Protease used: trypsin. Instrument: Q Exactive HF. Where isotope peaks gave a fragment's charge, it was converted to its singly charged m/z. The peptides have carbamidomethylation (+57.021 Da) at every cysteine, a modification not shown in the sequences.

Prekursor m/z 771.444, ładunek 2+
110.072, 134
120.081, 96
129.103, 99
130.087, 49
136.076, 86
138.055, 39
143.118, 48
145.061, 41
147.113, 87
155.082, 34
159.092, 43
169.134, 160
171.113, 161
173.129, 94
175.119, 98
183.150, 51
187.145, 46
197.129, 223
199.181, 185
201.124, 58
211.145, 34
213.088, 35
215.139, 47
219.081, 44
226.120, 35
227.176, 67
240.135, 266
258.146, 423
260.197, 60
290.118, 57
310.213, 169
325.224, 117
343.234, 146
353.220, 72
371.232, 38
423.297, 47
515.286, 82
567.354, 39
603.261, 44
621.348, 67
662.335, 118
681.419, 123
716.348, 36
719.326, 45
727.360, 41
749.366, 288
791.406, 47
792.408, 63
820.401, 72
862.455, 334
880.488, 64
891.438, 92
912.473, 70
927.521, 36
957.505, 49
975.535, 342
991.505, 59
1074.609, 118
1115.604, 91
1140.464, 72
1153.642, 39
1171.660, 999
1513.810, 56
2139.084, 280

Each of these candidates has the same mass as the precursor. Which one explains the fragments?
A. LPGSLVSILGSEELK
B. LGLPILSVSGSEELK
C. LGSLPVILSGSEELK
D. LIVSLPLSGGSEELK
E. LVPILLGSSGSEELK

C = LGSLPVILSGSEELK.

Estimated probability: 99%
Assignments: 1171.660 y11, 258.146 b3, 975.535 y9, 862.455 y8, 749.366 y7, 240.135 b3-H2O, 197.129 internal-PV, 199.181 internal-IL-CO, 310.213 internal-LPV, 171.113 b2, 169.134 internal-PV-CO, 343.234 a4, 662.335 y6, 1074.609 y10, 129.103 y1-H2O, 173.129 internal-SL-CO, 147.113 y1, 353.220 b4-H2O, 227.176 internal-IL, 260.197 y2, 201.124 internal-SL, 183.150 internal-LP-CO, 130.087 y1-NH3, 143.118 a2, 423.297 internal-LPVI, 145.061 internal-GS, 1153.642 b12, 567.354 b6, 371.232 b4, 211.145 internal-LP